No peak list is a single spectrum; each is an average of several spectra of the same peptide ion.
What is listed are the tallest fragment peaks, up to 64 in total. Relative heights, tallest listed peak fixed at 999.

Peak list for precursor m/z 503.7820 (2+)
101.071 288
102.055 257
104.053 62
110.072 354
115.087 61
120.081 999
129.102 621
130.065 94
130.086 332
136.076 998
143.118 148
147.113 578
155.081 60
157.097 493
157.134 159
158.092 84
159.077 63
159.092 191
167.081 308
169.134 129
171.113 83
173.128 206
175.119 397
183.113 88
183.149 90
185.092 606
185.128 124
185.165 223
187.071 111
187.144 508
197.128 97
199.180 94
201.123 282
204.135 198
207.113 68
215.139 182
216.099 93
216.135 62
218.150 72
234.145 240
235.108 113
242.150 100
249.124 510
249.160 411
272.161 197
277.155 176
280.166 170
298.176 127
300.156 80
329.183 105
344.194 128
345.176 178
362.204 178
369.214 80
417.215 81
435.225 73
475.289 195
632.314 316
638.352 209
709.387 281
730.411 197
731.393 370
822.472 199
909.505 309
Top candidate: PSLAYLQSK (80%) or PSIAYLQSK (20%)
Peaks accounted for for the leading candidate: {"imm Q": 101.071, "y1-H2O": 129.102, "y1-NH3": 130.086, "imm Y": 136.076, "y1": 147.113, "a2": 157.097, "b2-H2O": 167.081, "b2": 185.092, "y2-H2O": 216.135, "y2": 234.145, "SLA internal": 272.161, "b3-H2O": 280.166, "b3": 298.176, "LQS internal": 329.183, "y3-H2O": 344.194, "y3-NH3": 345.176, "y3": 362.204, "b4": 369.214, "SLAY internal": 435.225, "y4": 475.289, "y5": 638.352, "y6": 709.387, "y7": 822.472, "y8": 909.505}

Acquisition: Sampled organism(s): Escherichia coli. MS/MS fragmentation: HCD.